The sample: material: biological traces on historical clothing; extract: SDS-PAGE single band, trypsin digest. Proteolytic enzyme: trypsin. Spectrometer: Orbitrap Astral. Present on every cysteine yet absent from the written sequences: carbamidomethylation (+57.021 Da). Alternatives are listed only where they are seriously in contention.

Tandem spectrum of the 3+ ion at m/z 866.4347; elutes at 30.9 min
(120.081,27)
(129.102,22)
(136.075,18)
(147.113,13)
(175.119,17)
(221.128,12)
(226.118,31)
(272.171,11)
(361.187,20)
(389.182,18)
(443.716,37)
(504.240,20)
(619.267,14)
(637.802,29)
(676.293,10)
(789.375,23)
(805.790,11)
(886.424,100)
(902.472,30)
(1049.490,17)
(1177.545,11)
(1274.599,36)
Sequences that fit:
  FKM[Oxidation]PILTFIDTPGAYPGIDAEER - 0.90
Modifications: oxidation on M3
Chemical formula: C119H181N27O36S
Monoisotopic mass: 2596.2883 Da
Precursor error: -2.3 ppm
Backbone bonds with an ion: 8 of 22
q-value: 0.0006
Order not shown by the fragments: F1-T11, G13-A14, G17-I18, A20-E22
Peak annotations:
(120.081,27) (F immonium)
(129.102,22) (?)
(136.075,18) (Y immonium)
(147.113,13) (?)
(175.119,17) (y1+)
(221.128,12) (?)
(226.118,31) (PGA internal)
(272.171,11) (?)
(361.187,20) (?)
(389.182,18) (PGAY internal)
(443.716,37) (y8++)
(504.240,20) (y4+)
(619.267,14) (y5+)
(637.802,29) (y12++)
(676.293,10) (?)
(789.375,23) (y7+)
(805.790,11) (?)
(886.424,100) (y8+)
(902.472,30) (?)
(1049.490,17) (y9+)
(1177.545,11) (y11+)
(1274.599,36) (y12+)